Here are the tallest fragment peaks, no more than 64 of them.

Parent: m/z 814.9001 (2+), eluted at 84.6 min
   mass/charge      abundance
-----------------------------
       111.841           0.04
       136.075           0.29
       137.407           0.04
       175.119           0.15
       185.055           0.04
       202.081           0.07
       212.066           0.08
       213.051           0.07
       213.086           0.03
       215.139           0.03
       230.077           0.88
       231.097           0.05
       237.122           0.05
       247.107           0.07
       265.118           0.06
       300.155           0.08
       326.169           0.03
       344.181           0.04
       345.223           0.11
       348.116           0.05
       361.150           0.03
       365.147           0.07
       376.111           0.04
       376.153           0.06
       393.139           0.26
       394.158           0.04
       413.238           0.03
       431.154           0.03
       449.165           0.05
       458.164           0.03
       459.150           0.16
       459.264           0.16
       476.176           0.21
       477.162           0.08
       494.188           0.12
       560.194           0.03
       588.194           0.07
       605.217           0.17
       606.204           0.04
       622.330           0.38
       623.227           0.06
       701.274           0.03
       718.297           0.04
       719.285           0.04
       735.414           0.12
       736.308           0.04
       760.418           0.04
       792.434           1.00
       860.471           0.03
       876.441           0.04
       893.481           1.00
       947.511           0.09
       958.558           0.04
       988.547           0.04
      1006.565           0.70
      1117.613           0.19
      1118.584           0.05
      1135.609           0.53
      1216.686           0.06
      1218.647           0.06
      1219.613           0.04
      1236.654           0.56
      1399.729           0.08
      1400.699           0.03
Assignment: DNYTELTGLYNGLR [0.99]
Modifications: none | Chemical formula: C71H109N19O25 | Theoretical neutral mass: 1627.7842 Da | Precursor error: +0.9 ppm | Explained intensity: 86% | Cleavages seen: 11 of 13 | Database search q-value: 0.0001 | Species: Marchantia polymorpha | Order taken from the database: D1-N2, G12-L13
What each peak is: 136.075 Y immonium, 175.119 y1, 202.081 a2, 212.066 b2-H2O, 213.051 b2-NH3, 213.086 internal-TE-H2O, 215.139 internal-LT, 230.077 b2, 231.097 internal-TE, 237.122 internal-YT-CO, 247.107 internal-YT-H2O, 265.118 internal-YT, 326.169 internal-TEL-H2O, 344.181 internal-TEL, 345.223 y3, 365.147 a3, 376.111 b3-NH3, 393.139 b3, 394.158 internal-YTE, 459.264 y4, 476.176 b4-H2O, 477.162 b4-NH3, 494.188 b4, 605.217 b5-H2O, 606.204 b5-NH3, 622.330 y5, 623.227 b5, 718.297 b6-H2O, 719.285 b6-NH3, 735.414 y6, 736.308 b6, 792.434 y7, 893.481 y8, 988.547 y9-H2O, 1006.565 y9, 1118.584 y10-NH3, 1135.609 y10, 1218.647 y11-H2O, 1236.654 y11, 1399.729 y12
Probably co-isolated: EGLLVGISSGAATAAAIK [z=2] - 300.155 b3, 413.238 b4, 947.511 y11, 1117.613 y13, 1216.686 y14

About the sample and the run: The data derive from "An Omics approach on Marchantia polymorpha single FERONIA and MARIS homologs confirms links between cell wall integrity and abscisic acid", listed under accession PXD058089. Sample organism: Marchantia polymorpha. Sample details: run type: fraction series; material: thallus with rhizoids; pooled conditions: Tak-1, Tak-2, Mpfer-1, Mpmri-1; extract: strong cation exchange fractionation; fraction: SCX fraction 5. The protease here was trypsin. The instrument was Q Exactive Plus, and the fragmentation method was HCD.